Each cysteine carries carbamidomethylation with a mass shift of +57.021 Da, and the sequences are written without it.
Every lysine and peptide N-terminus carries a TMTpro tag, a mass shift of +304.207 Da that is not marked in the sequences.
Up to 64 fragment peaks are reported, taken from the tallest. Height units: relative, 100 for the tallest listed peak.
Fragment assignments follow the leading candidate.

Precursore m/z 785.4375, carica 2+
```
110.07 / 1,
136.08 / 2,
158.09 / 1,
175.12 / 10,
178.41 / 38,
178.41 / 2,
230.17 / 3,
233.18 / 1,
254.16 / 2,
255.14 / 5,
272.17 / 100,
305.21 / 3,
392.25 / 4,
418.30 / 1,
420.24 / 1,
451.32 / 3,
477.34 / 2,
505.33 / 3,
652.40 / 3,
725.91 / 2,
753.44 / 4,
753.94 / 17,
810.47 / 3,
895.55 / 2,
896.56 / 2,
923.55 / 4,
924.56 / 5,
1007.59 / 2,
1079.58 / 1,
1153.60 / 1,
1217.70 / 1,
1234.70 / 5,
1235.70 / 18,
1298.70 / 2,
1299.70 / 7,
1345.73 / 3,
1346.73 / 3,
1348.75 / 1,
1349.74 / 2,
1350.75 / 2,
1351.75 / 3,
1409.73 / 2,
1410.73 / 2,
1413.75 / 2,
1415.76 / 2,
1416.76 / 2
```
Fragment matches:
  175.12 y1 +R
  272.17 y2 +P
  392.25 b1 +S
  505.33 b2 +I
  652.40 b3 +F
  753.44 b4 +T
  810.47 b5 +G
  923.55 b6 +L
  1298.70 b9 +M[Oxidation]ID
  158.09 y1-NH3
  254.16 y2-H2O
  255.14 y2-NH3
  1234.70 b9-CH4SO
  477.34 a2
  895.55 a6
  305.21 intact tag
  896.56 a6 iso1
Suggested sequence: SIFTGLM[Oxidation]IDPR, 0.99
Elemental formula: C64[13C]7H117N15[15N]2O20S | Matched intensity: 54% | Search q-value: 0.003 | Protein: WD repeat-containing protein 75 (WDR75, Q8IWA0) | Precursor neutral mass: 1568.860 Da

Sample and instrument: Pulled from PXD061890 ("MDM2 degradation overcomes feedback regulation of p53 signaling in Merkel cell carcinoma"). Source species: Homo sapiens. Digestion of the proteins employed trypsin. Run on Orbitrap Fusion Lumos, fragmented with HCD.